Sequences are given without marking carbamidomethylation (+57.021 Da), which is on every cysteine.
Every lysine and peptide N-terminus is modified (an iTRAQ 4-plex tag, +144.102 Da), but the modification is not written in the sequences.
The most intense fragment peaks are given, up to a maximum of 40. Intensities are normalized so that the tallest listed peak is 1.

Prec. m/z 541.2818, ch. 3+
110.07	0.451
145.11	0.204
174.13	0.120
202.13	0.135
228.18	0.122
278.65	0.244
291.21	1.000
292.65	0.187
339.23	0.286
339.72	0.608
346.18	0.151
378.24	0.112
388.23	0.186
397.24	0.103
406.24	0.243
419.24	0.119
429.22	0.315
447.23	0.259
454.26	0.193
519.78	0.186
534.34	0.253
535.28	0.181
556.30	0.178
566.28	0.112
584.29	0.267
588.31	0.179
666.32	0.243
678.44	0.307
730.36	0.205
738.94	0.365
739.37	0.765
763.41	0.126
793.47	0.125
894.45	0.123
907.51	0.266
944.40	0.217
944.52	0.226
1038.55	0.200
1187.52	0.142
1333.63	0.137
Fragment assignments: 291.21 -> y1 | 406.24 -> y2 | 678.44 -> y3 | 339.72 -> y3^2 | 793.47 -> y4 | 397.24 -> y4^2 | 907.51 -> y5 | 454.26 -> y5^2 | 1038.55 -> y6 | 519.78 -> y6^2 | 588.31 -> y7^2 | 202.13 -> b1 | 346.18 -> b3 | 447.23 -> b4 | 584.29 -> b5 | 292.65 -> b5^2 | 944.40 -> b8 | 666.32 -> b10^2 | 388.23 -> y2-H2O | 429.22 -> b4-H2O | 566.28 -> b5-H2O | 174.13 -> a1 | 419.24 -> a4 | 556.30 -> a5 | 535.28 -> precursor-H2O^3 | 110.07 -> Imm-H | 145.11 -> cleaved tag
Leading candidate: GSGTHMNDKDK
How sure: confident, 99%
PTMs: only the fixed ones
Chemical formula: C58[13C]9H112N19[15N]3O22S
Monoisotopic mass: 1620.8255 Da
Error: -1.2 ppm
Explained intensity: 68%
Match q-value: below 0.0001

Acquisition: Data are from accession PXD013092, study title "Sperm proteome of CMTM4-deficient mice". Sampled organism(s): Mus musculus. The proteins were cleaved with trypsin. Spectra were acquired on Q Exactive.